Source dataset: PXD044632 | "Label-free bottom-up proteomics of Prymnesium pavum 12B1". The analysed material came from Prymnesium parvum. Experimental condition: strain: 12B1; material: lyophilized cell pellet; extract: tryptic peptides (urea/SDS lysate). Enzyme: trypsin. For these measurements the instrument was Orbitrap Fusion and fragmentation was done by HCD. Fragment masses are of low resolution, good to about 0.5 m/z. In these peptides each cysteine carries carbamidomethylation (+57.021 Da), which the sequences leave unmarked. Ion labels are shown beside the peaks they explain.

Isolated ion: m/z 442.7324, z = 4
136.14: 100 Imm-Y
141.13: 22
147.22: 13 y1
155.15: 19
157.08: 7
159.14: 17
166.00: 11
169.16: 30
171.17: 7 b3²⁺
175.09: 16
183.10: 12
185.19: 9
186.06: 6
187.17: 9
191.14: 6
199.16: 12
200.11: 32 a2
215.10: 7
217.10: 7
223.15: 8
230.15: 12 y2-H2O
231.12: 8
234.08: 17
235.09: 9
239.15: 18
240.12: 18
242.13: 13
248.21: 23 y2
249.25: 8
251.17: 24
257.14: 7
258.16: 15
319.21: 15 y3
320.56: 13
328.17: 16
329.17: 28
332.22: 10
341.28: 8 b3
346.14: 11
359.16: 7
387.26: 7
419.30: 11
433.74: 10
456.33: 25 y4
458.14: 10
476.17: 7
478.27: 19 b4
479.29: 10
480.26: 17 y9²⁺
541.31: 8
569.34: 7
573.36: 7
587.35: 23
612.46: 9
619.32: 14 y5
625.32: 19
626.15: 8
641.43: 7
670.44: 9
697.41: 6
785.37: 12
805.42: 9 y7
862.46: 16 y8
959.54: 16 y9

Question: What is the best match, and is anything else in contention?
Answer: NILHPAYPGSVYHATK (0.99)